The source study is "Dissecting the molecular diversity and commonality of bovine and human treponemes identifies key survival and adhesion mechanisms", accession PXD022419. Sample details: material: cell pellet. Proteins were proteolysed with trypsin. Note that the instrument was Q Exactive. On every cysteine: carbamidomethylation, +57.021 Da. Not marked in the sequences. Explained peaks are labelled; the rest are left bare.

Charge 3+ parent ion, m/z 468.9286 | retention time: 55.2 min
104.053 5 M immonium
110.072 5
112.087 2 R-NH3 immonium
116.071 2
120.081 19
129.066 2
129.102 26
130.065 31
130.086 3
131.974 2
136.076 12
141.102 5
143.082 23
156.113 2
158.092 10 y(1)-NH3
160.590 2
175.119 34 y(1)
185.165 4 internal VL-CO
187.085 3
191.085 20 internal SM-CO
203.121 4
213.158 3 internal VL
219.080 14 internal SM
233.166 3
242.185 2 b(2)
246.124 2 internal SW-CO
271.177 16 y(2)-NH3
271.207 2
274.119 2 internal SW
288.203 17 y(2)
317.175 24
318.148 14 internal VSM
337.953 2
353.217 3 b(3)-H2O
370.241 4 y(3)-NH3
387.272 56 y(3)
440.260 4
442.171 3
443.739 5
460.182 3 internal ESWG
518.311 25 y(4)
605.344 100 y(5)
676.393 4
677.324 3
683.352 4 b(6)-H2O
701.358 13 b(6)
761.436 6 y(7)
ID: KLESWGVSMVLR
Match confidence: secure
PTMs: none; Precursor error: +3.2 ppm; Intensity explained: 65%; Bonds covered: 8 of 11; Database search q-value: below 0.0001; Precursor neutral mass: 1403.764 Da; Order taken from the database: K1-L2, E3-W5